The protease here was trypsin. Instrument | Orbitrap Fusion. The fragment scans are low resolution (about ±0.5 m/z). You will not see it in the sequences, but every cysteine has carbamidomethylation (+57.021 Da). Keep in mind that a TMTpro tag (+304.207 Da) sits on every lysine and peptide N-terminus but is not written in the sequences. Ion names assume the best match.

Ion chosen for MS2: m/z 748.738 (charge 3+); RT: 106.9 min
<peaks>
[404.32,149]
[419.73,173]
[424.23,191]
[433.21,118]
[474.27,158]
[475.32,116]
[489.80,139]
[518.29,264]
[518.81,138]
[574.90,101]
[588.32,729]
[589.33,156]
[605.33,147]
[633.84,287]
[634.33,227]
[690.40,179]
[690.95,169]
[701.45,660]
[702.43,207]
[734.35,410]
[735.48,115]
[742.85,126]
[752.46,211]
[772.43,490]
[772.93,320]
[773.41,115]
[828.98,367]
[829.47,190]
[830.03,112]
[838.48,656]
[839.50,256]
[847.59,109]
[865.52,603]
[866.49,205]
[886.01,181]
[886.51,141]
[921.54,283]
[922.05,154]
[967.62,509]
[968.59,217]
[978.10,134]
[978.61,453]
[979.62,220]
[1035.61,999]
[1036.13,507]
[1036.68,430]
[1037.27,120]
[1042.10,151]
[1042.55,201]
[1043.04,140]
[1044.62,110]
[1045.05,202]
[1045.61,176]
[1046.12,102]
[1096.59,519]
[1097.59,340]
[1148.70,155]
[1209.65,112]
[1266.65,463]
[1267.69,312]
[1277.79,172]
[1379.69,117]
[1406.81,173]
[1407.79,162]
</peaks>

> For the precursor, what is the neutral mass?
2243.192 Da, from (m/z − 1.00728) × 3.

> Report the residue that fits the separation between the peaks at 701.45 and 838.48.
Observed difference: 137.03. Matching residue: histidine (H). Residue mass: 137.06.

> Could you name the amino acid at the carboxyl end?
R, arginine.

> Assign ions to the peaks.
| m/z | ion |
|---|---|
| 474.27 | y_4 |
| 588.32 | y_5 +N |
| 701.45 | y_6 +L |
| 838.48 | y_7 +H |
| 419.73 | y_7^2 |
| 967.62 | y_8 +E |
| 1096.59 | y_9 +E |
| 1209.65 | y_10 +L |
| 605.33 | y_10^2 |
| 1266.65 | y_11 +G |
| 633.84 | y_11^2 |
| 1379.69 | y_12 +L |
| 690.40 | y_12^2 |
| 404.32 | b_1 +V |
| 752.46 | b_4 +CST |
| 865.52 | b_5 +L |
| 978.61 | b_6 +L |
| 1148.70 | b_8 +GL |
| 574.90 | b_8^2 |
| 1277.79 | b_9 +E |
| 1406.81 | b_10 +E |
| 772.43 | b_11^2 +H |
| 828.98 | b_12^2 +L |
| 886.01 | b_13^2 +N |
| 978.10 | b_15^2 +AL |
| 847.59 | b_5-18 |
| 1035.61 | b_7 or b_16^2 |
| 742.85 | p-18^3 |
| 589.33 | y_5+i |
| 702.43 | y_6+i |
| 839.50 | y_7+i |
| 866.49 | b_5+i |
| 968.59 | y_8+i |
| 979.62 | b_6+i |
| 1097.59 | y_9+i |
| 1267.69 | y_11+i |
| 1407.79 | b_10+i |

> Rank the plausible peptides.
- VCSTLLGLEEHLNALDR: 99%